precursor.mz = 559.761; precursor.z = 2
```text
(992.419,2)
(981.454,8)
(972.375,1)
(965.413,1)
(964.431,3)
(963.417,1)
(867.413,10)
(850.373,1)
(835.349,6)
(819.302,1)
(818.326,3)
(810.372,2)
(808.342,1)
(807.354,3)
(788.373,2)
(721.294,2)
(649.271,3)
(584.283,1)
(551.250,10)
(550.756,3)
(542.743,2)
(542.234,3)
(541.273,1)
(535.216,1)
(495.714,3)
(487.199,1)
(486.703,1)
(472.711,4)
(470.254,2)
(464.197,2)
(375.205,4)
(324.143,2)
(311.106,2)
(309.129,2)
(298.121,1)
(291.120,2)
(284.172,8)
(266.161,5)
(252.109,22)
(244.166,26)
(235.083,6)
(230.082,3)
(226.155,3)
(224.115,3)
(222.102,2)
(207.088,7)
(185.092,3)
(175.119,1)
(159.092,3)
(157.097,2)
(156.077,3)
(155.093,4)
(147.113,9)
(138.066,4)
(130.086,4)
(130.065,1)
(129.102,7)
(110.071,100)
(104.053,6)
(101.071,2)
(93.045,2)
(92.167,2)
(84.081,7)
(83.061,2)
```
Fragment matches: y1 (147.113) | y2 (284.172) | y3 (470.254) | y7 (867.413) | y8 (981.454) | b2 (252.109) | b3 (309.129) | b6 (649.271) | b7 (835.349) | b8++ (486.703) | y1-H2O (129.102) | y1-NH3 (130.086) | y2-H2O (266.161) | y7-NH3 (850.373) | y8-NH3 (964.431) | b2-NH3 (235.083) | b3-H2O (291.120) | b7-NH3 (818.326) | a2 (224.115) | a7 (807.354) | parent-H2O++ (550.756) | parent-NH3++ (551.250) | int. WH (324.143) | immonium K-NH3 (84.081) | immonium H (110.071) | immonium W (159.092)
Best candidate: HNGPENWHK
Match confidence: firm
Mods: none
Elemental formula: C49H67N17O14
Calculated mass: 1117.5053 Da
Intensity explained: 67%
Bond coverage: 6 of 8
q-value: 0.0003
Neutral mass: 1117.507 Da

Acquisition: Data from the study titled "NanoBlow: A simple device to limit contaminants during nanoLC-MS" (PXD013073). Sample origin: Mus musculus. Experimental condition: material: brain tryptic digest; dose: 500 ng peptide injected. The protease here was trypsin. Setup: Q Exactive, HCD.